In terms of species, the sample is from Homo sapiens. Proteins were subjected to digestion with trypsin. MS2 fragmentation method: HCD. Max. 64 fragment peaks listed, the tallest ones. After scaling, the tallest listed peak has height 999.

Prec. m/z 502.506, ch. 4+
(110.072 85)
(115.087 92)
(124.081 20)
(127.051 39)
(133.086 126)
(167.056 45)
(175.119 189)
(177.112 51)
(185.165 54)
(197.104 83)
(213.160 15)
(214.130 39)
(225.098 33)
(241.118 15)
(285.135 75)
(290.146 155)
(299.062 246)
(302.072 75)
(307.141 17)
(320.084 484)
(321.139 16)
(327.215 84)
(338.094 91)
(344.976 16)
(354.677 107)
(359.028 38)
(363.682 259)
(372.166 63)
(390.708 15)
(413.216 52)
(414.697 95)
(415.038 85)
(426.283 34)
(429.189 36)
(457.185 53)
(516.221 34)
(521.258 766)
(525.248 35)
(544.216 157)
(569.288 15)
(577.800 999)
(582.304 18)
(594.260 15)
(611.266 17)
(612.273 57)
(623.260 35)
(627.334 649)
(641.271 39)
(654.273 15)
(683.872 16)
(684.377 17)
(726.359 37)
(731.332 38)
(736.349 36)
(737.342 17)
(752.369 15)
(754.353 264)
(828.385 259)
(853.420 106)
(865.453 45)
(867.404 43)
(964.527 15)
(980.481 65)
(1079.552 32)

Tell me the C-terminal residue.
R, arginine.

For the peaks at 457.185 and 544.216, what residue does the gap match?
The step is 87.031; serine (S) has residue mass 87.032 and matches it.

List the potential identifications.
GDFHSPIVLGRPPNTEDR
How sure: almost certain, 99%

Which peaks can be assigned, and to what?
H immonium	110.072
y1+	175.119
internal IV-CO	185.165
internal HS-CO	197.104
internal IV	213.160
internal GR	214.130
internal HS	225.098
internal FH	285.135
y2+	290.146
b6++	321.139
internal LGR	327.215
internal FHS	372.166
y7++	414.697
internal VLGR	426.283
a4+	429.189
b4+	457.185
a5+	516.221
y9++	521.258
b5+	544.216
y10-NH3++	569.288
y10++	577.800
b6-H2O+	623.260
y11++	627.334
b6+	641.271
internal PPNTED	654.273
y12++	683.872
y12++ M+1	684.377
a7+	726.359
y6+	731.332
b7-H2O+	736.349
b7+	754.353
y7+	828.385
b8+	853.420

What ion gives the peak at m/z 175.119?
At m/z 175.119 the ion is y1+, which denotes the last residue (R), charge 1+.

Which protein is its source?
Myocyte-specific enhancer factor 2A (MEF2A, Q02078), residues 475 to 492.

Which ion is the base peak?
m/z: 577.800 | Ion: y10++ | Description: the last 10 residues (LGRPPNTEDR), charge 2+